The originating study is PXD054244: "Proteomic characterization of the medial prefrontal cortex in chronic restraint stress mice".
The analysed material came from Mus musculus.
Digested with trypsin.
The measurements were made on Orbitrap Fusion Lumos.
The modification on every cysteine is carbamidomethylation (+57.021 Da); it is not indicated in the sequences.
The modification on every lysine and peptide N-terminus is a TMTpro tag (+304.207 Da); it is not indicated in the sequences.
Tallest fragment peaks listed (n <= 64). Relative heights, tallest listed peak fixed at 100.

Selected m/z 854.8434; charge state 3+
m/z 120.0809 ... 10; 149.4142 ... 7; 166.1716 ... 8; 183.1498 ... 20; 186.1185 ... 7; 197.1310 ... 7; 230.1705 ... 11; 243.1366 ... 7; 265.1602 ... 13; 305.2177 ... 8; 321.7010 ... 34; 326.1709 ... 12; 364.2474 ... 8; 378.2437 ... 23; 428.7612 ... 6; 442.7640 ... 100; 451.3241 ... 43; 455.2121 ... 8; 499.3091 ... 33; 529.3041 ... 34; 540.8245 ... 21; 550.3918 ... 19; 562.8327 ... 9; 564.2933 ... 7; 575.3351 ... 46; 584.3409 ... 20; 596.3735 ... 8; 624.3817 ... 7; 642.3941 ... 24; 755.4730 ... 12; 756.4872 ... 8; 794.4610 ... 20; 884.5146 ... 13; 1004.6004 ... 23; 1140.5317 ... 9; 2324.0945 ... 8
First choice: SHILELTSIIFPIDEVK, confident, 99%
Molecular formula: C107[13C]14H198N22[15N]4O33 | Calculated monoisotopic mass: 2561.4966 Da | Error: +4.6 ppm | Intensity explained: 74% | Cleavages seen: 9 of 16 | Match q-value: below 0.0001 | Species: Mus musculus | Observed mass: 2561.508 Da
Annotation: F immonium 120.0809, int. LE 243.1366, b2^2 265.1602, tag ion 305.2177, b3^2 321.7010, int. PID 326.1709, a1 364.2474, b4^2 378.2437, b5^2 442.7640, y1 451.3241, b6^2 499.3091, b2 529.3041, b7-H2O^2 540.8245, y2 550.3918, b8-H2O^2 584.3409, b3-H2O 624.3817, b3 642.3941, b4 755.4730, y4 794.4610, b5 884.5146, y6 1004.6004